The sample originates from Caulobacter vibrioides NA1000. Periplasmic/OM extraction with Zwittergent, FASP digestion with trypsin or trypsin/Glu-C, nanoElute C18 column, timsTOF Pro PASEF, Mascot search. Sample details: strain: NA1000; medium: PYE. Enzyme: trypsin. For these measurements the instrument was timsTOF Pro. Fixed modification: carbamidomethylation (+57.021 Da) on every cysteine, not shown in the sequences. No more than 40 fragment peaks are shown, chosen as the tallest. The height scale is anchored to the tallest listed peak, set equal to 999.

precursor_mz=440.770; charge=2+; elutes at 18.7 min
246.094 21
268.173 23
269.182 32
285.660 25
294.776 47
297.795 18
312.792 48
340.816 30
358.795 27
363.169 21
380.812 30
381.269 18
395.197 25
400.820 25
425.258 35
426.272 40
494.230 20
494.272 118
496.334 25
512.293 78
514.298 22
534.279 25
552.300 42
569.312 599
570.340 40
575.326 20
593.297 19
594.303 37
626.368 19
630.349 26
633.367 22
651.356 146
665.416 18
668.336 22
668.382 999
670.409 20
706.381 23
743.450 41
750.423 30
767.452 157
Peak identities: 425.258 y3 | 512.293 y4 | 569.312 y5 | 575.326 b6-H2O | 651.356 y6-NH3 | 668.382 y6 | 750.423 y7-NH3 | 767.452 y7
Ranked matches:
- IVVGSHIR | 0.99
Modifications: none
Elemental formula: C39H69N13O10
Theoretical neutral mass: 879.5290 Da
Explained intensity: 68%
Cleavage: one end was not made by the enzyme
Order not fixed by the main ion series: H6-R8